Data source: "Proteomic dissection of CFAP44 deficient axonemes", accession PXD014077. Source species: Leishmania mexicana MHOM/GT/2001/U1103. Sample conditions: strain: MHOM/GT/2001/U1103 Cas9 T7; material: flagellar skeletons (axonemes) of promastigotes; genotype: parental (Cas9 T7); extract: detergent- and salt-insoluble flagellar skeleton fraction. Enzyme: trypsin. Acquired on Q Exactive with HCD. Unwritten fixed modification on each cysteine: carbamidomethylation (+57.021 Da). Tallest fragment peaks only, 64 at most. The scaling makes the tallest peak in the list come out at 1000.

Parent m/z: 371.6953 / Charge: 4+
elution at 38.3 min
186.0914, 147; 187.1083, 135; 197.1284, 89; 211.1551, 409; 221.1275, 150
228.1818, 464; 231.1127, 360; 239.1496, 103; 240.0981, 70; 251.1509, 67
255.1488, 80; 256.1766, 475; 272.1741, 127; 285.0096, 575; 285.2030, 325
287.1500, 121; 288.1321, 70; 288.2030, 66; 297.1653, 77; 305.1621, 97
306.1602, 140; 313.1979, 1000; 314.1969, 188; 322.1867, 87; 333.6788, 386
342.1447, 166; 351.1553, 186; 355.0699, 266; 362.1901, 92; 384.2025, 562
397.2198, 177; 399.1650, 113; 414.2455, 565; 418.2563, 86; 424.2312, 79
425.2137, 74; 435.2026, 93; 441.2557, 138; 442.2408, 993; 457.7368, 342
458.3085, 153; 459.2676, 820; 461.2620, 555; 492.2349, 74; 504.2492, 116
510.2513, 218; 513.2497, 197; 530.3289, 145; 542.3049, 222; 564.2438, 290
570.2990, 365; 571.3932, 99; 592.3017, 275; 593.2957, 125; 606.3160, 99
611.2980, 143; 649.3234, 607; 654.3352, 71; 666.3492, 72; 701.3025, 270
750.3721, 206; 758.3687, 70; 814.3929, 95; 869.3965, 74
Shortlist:
#1 RVGEQFTGMFRR - 0.99
Elemental formula: C64H102N22O17S
Observed mass: 1482.752 Da
Residues whose order the peaks leave open: R1-V2, G8-R12
Peak assignments: 666.3492 -> y5, 333.6788 -> y5(2+), 384.2025 -> y6(2+), 457.7368 -> y7(2+), 256.1766 -> b2, 313.1979 -> b3, 442.2408 -> b4, 570.2990 -> b5, 314.1969 -> y2-NH3, 461.2620 -> y3-NH3, 592.3017 -> y4-NH3, 649.3234 -> y5-NH3, 750.3721 -> y6-NH3, 513.2497 -> y8-NH3(2+), 239.1496 -> b2-NH3, 424.2312 -> b4-H2O, 425.2137 -> b4-NH3, 228.1818 -> a2, 285.2030 -> a3, 414.2455 -> a4, 542.3049 -> a5, 492.2349 -> GMFR internal